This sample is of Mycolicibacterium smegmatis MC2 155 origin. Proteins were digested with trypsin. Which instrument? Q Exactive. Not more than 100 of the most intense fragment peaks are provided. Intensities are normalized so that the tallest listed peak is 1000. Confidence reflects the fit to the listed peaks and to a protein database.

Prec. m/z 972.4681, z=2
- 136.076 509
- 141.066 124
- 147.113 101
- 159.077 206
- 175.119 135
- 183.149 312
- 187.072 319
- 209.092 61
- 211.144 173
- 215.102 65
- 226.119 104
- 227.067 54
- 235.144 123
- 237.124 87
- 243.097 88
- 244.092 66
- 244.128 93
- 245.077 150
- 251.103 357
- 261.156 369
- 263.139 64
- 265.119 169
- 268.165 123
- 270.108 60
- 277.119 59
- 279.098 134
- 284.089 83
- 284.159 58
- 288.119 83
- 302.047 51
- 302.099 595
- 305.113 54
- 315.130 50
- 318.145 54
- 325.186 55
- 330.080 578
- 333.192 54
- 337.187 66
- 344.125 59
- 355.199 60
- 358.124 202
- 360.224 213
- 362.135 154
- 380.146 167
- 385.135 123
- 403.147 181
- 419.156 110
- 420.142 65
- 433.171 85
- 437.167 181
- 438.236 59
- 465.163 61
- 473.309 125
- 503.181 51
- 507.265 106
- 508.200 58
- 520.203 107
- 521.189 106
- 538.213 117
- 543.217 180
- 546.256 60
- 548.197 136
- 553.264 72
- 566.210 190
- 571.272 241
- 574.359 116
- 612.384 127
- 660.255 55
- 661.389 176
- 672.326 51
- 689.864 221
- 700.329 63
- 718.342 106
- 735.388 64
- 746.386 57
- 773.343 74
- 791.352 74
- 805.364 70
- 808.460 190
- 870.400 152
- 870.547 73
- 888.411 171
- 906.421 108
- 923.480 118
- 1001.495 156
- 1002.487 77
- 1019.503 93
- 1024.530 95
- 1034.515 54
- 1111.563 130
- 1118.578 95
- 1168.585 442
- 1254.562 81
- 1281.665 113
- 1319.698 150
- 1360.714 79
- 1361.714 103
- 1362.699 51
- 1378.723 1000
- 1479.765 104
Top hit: GEDYTPLGSTDFSTIVNK
Posterior probability: 0.99
Modified residues: none
Molecular formula: C85H130N20O32
Theoretical neutral mass: 1942.9160 Da
Precursor mass error: +2.9 ppm
Backbone bonds with an ion: 16 of 17
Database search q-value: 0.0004
Stretches of unproven order: G1-E2
Peak identities: {"136.076": "Y immonium", "147.113": "y1", "159.077": "a2", "183.149": "int PL-CO", "187.072": "b2", "211.144": "int PL", "227.067": "int ED-H2O", "237.124": "int YT-CO", "244.128": "y2-NH3", "245.077": "int ED", "251.103": "int DY-CO", "261.156": "y2", "265.119": "int YT", "268.165": "int PLG", "279.098": "int DY", "284.089": "b3-H2O", "302.099": "b3", "355.199": "int PLGS", "360.224": "y3", "362.135": "int DYT-H2O", "380.146": "int DYT", "437.167": "a4", "465.163": "b4", "473.309": "y4", "538.213": "a5", "548.197": "b5-H2O", "566.210": "b5", "571.272": "int PLGSTD", "574.359": "y5", "661.389": "y6", "689.864": "y13²⁺", "808.460": "y7", "923.480": "y8", "1024.530": "y9", "1111.563": "y10", "1168.585": "y11", "1281.665": "y12", "1360.714": "y13-H2O", "1361.714": "y13-H2O isotope", "1378.723": "y13", "1479.765": "y14"}